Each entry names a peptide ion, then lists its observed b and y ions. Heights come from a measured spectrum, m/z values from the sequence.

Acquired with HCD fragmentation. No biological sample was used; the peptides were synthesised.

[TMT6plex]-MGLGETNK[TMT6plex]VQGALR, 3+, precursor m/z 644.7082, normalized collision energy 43
<175.119, 100> y1; <288.203, 12> y2; <359.240, 4> y3; <361.211, 35> b1; <416.262, 18> y4; <418.232, 50> b2; <500.827, 3> y7^2; <531.316, 26> b3; <544.320, 20> y5; <557.848, 2> y8^2;
<588.338, 25> b4; <608.372, 10> y9^2; <643.389, 14> y6; <645.368, 39> b8^2; <672.893, 5> y10^2; <694.902, 9> b9^2; <701.404, 8> y11^2; <717.380, 27> b5; <757.946, 2> y12^2; <758.932, 7> b10^2;
<786.457, 8> y13^2; <787.442, 14> b11^2; <818.428, 8> b6; <822.961, 3> b12^2; <879.503, 6> b13^2; <932.471, 7> b7; <1401.801, 4> y11

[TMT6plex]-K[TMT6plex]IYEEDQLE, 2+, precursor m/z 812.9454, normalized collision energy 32
<148.060, 4> y1; <261.145, 5> y2; <496.813, 11> b4^2; <561.334, 10> b5^2; <587.428, 7> b1; <618.847, 100> b6^2; <682.877, 60> b7^2; <700.512, 3> b2; <739.419, 11> b8^2; <863.576, 2> b3;
<992.618, 2> b4; <1121.661, 2> b5; <1236.688, 6> b6; <1364.746, 2> b7

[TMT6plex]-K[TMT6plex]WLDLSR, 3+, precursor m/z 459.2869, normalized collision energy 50
<175.119, 100> y1; <188.121, 1> y3^2; <262.151, 17> y2; <294.218, 22> b1^2; <375.235, 69> y3; <387.257, 15> b2^2; <443.799, 6> b3^2; <490.262, 12> y4; <501.313, 14> b4^2; <587.428, 5> b1;
<603.346, 6> y5; <789.425, 6> y6

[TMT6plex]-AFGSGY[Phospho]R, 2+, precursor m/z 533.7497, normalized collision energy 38
<175.119, 100> y1; <301.207, 36> b1; <448.276, 20> b2; <475.170, 6> y3; <505.297, 16> b3; <562.202, 9> y4; <592.329, 16> b4; <619.224, 19> y5; <649.351, 42> b5; <892.380, 22> b6

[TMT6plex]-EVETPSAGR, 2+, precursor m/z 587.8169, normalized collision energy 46
<175.119, 100> y1; <232.140, 15> y2; <303.178, 11> y3; <359.213, 95> b1; <390.210, 5> y4; <458.281, 45> b2; <487.262, 47> y5; <587.324, 91> b3; <588.310, 76> y6; <688.371, 56> b4;
<717.353, 9> y7; <816.421, 21> y8; <872.456, 9> b6

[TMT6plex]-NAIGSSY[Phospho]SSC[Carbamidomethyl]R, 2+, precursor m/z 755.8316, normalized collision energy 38
<175.119, 62> y1; <335.150, 22> y2; <344.213, 86> b1; <415.250, 100> b2; <422.182, 12> y3; <509.214, 9> y4; <528.334, 63> b3; <585.356, 25> b4; <672.388, 23> b5; <752.243, 4> y5;
<759.420, 18> b6; <839.275, 10> y6; <926.307, 10> y7; <983.329, 48> y8; <1002.450, 7> b7; <1089.482, 8> b8; <1096.413, 24> y9; <1167.450, 21> y10; <1176.514, 3> b9

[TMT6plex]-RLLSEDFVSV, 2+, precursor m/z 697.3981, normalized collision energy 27
<205.118, 29> y2; <304.187, 3> y3; <386.271, 1> b1; <414.761, 6> b5^2; <451.255, 1> y4; <472.274, 71> b6^2; <545.808, 36> b7^2; <595.343, 100> b8^2; <612.439, 2> b3; <638.859, 52> b9^2;
<828.514, 1> b5; <943.541, 4> b6; <1090.609, 6> b7; <1189.678, 10> b8

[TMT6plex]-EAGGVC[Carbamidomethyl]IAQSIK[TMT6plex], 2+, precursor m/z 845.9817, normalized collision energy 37
<359.213, 72> b1; <376.276, 100> y1; <430.250, 36> b2; <487.271, 22> b3; <489.360, 33> y2; <544.293, 48> b4; <576.392, 56> y3; <643.361, 51> b5; <704.450, 32> y4; <775.488, 43> y5;
<803.392, 71> b6; <888.572, 11> y6; <916.476, 41> b7; <987.513, 43> b8; <1048.602, 26> y7; <1115.572, 29> b9; <1147.671, 4> y8; <1202.604, 17> b10; <1204.692, 8> y9; <1261.714, 15> y10;
<1315.688, 9> b11; <1332.751, 18> y11

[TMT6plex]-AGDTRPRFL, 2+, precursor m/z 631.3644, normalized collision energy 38
<301.207, 9> b1; <358.229, 3> b2; <365.706, 2> b5^2; <395.240, 25> y6^2; <473.256, 100> b3; <492.283, 34> b7^2; <532.324, 28> y4; <565.817, 16> b8^2; <730.405, 7> b5; <789.473, 53> y6;
<961.521, 4> y8

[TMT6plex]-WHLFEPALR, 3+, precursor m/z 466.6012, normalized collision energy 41
<175.119, 81> y1; <228.650, 8> y4^2; <277.158, 34> b2^2; <288.203, 7> y2; <333.700, 7> b3^2; <359.240, 14> y3; <416.250, 47> b1; <456.293, 82> y4; <553.308, 100> b2; <585.336, 15> y5;
<666.393, 11> b3; <732.404, 20> y6; <845.488, 4> y7

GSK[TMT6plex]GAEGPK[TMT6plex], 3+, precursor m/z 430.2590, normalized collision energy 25
<145.061, 4> b2; <237.168, 63> y2^2; <251.663, 4> b3^2; <265.679, 34> y3^2; <280.174, 4> b4^2; <315.692, 8> b5^2; <330.200, 6> y4^2; <376.276, 43> y1; <380.214, 10> b6^2; <394.229, 2> y6^2;
<408.724, 8> b7^2; <473.328, 78> y2; <502.319, 30> b3; <530.350, 100> y3; <559.340, 17> b4; <572.858, 8> y7^2; <630.377, 29> b5; <659.393, 56> y4; <730.430, 4> y5; <759.420, 22> b6;
<787.451, 3> y6; <816.441, 14> b7